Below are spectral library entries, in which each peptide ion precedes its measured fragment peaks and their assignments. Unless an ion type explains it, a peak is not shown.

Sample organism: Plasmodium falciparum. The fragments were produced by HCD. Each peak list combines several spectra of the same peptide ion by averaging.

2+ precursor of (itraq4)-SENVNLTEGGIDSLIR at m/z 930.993
102.055; 10 imm(E)
145.108; 34 whole tag
158.092; 6 y1-NH3
175.119; 52 y1
197.129; 6 int LT-H2O
201.124; 8 int SL
204.145; 12 a1
214.119; 5 int NV
215.140; 10 int LT
216.099; 7 int EN-CO
226.083; 7 int EN-H2O
228.135; 7 int NL
229.119; 6 int ID
232.141; 23 b1
244.093; 9 int EN
271.177; 9 y2-NH3
286.140; 6 int GID
288.204; 8 y2
333.190; 10 a2
357.178; 5 int EGGI
361.185; 24 b2
401.287; 5 y3
447.233; 13 a3
475.228; 100 b3
488.320; 92 y4
546.302; 36 a4
574.296; 54 b4
603.347; 9 y5
660.343; 6 a5
671.312; 8 b5-NH3
688.340; 54 b5
801.424; 23 b6
830.475; 42 y8
884.460; 7 b7-H2O
902.468; 5 b7
921.991; 9 precursor-H2O++
922.485; 20 precursor-NH3++
941.505; 5 y9-H2O
959.519; 21 y9
1031.516; 4 b8
1060.565; 51 y10
1145.556; 5 b10
1173.648; 22 y11
1270.668; 9 y12-NH3
1287.692; 44 y12
1386.760; 10 y13
1500.804; 9 y14
1629.845; 5 y15
How sure: 99%

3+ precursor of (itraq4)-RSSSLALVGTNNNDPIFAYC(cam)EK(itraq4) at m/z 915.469
136.076; 23 imm(Y)
145.108; 24 whole tag
183.149; 19 int PI-CO
211.143; 11 int PI
291.214; 89 y1
373.717; 17 b6++
402.246; 32 y2-H2O
420.257; 33 y2
430.258; 12 b7++
479.793; 7 b8++
508.305; 7 b9++
544.292; 9 b4-H2O
549.823; 7 b10-H2O++
563.260; 8 y3-NH3
580.287; 100 y3
586.300; 18 y8++
647.393; 9 a5
672.869; 12 b12++
675.390; 31 b5
718.433; 16 a6
729.401; 10 b6-NH3
743.351; 88 y4
746.427; 71 b6
778.395; 7 b14-H2O++
778.894; 12 b14-NH3++
779.392; 19 b14-NH3++ isotope
787.405; 50 b14++
814.387; 72 y5
831.516; 31 a7
835.928; 10 b15++
842.483; 6 b7-NH3
859.511; 80 b7
883.967; 6 b16-NH3++
884.466; 12 b16-NH3++ isotope
892.467; 8 b16++
930.585; 31 a8
958.579; 53 b8
961.455; 88 y6
1015.600; 13 b9
1171.592; 13 y8
How sure: 99%